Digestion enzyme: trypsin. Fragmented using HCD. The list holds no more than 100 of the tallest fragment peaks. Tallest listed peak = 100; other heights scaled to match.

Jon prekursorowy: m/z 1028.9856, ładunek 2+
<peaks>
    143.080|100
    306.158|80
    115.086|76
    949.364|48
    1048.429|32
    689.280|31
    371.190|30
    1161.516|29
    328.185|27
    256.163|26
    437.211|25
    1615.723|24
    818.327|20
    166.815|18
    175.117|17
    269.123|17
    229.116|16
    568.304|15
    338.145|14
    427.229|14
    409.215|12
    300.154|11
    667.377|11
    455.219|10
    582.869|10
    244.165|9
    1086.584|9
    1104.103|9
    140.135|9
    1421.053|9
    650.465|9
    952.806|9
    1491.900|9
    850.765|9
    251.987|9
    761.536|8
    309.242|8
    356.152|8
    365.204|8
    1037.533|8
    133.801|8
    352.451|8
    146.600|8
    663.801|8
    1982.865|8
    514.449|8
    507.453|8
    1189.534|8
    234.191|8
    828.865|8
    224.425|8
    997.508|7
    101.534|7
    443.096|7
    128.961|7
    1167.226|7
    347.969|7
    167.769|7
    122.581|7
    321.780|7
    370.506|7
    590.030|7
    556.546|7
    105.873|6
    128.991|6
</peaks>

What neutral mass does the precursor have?
2055.957 Da, found by subtracting 1.00728 from the m/z and multiplying the difference by 2.

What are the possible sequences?
(carb)-VLDAPGGGSVLVMEHMDMR
Match confidence: confident
Also possible: none close

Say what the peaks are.
143.080 b1+, 306.158 y2+, 115.086 a1+, 949.364 y7+, 1048.429 y8+, 689.280 y5+, 371.190 b3+, 1161.516 y9+, 256.163 b2+, 1615.723 y15+, 818.327 y6+, 175.117 y1+, 269.123 internal PGGG, 229.116 internal LD, 300.154 internal LDA, 455.219 internal PGGGSV, 356.152 internal PGGGS

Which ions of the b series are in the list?
b1, b2 and b3.

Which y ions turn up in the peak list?
y1, y2, y5, y6, y7, y8, y9 and y15.

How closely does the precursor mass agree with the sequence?
m/z (calc) = 1028.9843; error = +1.3 ppm.

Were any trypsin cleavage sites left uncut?
Zero.